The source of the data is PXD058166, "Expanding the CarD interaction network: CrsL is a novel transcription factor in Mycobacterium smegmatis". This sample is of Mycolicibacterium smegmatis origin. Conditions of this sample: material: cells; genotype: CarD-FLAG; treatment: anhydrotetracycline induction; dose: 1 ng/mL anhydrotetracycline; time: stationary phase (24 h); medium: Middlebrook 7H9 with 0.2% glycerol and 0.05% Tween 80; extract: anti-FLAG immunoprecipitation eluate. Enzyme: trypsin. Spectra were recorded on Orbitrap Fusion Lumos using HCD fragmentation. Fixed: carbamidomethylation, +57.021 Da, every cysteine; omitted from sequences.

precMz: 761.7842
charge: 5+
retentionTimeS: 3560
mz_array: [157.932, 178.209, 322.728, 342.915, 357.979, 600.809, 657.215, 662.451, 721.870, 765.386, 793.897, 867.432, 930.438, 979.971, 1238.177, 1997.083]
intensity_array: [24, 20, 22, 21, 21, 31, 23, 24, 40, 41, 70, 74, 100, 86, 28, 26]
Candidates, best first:
1. DQITDIVHLHSAPTESDVLFGSELTALQGTHPGYR | toss-up
Measured neutral mass: 3803.885 Da
Fragment annotation:
y11^2	600.809
y13^2	721.870
y14^2	765.386
y15^2	793.897
y16^2	867.432
b17^2	930.438
b18^2	979.971